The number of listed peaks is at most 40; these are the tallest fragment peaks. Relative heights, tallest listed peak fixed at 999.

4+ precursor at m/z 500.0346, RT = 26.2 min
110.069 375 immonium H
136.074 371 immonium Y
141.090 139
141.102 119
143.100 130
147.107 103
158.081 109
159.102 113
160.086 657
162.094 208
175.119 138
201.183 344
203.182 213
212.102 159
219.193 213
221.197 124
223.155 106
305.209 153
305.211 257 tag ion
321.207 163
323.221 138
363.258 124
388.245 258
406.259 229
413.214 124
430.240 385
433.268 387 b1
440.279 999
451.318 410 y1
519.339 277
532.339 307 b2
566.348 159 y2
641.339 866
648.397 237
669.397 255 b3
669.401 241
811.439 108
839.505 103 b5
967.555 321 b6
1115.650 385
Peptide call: (itraq8)-QVHIGQLYSTDK(itraq8)
Assignment confidence: confident, 99%
Modified residues: an iTRAQ 8-plex tag on the N-terminus and an iTRAQ 8-plex tag on K12
Formula: C75[13C]14H145N23[15N]2O26
Theoretical neutral mass: 1996.1203 Da
Precursor error: -5.5 ppm
Explained intensity: 28%
Cleavages seen: 7 of 11
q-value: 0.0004
Organism: Mus musculus

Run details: Source species: Mus musculus. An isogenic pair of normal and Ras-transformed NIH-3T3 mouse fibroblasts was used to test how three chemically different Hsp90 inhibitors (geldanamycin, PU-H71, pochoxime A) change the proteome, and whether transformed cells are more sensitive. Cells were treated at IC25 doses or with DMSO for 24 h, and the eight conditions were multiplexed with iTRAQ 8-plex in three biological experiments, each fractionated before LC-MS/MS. Sample conditions: material: cultured fibroblast cells; time: 24 h treatment; medium: DMEM with 10% fetal bovine serum; mixed in run: normal NIH-3T3 and Ras-transformed NIH-3T3 cells treated with vehicle (DMSO), geldanamycin, PU-H71 or pochoxime A. The enzyme used for digestion was trypsin. Analysis was carried out on TripleTOF 5600.